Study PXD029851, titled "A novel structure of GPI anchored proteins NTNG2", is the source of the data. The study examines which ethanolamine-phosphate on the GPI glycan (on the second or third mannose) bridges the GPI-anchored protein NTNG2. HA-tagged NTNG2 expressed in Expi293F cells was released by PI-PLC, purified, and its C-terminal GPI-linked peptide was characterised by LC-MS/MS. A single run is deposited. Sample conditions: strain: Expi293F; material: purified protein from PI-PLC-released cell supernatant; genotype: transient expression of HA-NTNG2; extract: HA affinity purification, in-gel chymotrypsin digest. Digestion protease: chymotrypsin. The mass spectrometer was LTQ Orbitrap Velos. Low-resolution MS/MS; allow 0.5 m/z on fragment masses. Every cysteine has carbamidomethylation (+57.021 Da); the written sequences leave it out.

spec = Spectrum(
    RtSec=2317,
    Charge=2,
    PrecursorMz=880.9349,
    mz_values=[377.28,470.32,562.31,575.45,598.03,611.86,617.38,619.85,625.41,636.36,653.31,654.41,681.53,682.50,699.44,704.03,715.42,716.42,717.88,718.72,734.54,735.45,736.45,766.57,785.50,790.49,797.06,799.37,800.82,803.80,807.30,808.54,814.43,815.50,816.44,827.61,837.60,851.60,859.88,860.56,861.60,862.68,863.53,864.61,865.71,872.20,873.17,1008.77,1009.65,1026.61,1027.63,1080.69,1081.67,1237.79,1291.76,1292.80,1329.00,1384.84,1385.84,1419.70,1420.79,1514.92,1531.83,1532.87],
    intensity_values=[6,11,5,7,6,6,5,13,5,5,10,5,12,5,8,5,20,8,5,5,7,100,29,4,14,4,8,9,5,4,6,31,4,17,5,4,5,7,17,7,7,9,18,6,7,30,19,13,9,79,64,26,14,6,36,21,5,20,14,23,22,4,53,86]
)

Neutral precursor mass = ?
Result 1759.855 Da; calc: (m/z − 1.00728) × 2.

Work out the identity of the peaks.
y3 = 377.28 | b5 = 470.32 | b7 = 681.53 | b7 isotope = 682.50 | y6 = 735.45 | y6 isotope = 736.45 | a9 = 851.60 | parent-H2O++ = 872.20 | b10 = 1026.61 | b10 isotope = 1027.63 | y9 = 1080.69 | y9 isotope = 1081.67 | b12 = 1237.79 | y11 = 1291.76 | y11 isotope = 1292.80 | b13 = 1384.84 | b13 isotope = 1385.84 | y13 = 1419.70 | y13 isotope = 1420.79 | b14 = 1531.83 | y14 = 1532.87

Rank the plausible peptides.
DLIGAPNPTFPNFFPN (confidence 0.99)

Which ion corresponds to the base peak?
The ion observed at m/z 735.45 is y6. It represents the last 6 residues (PNFFPN), charge 1+.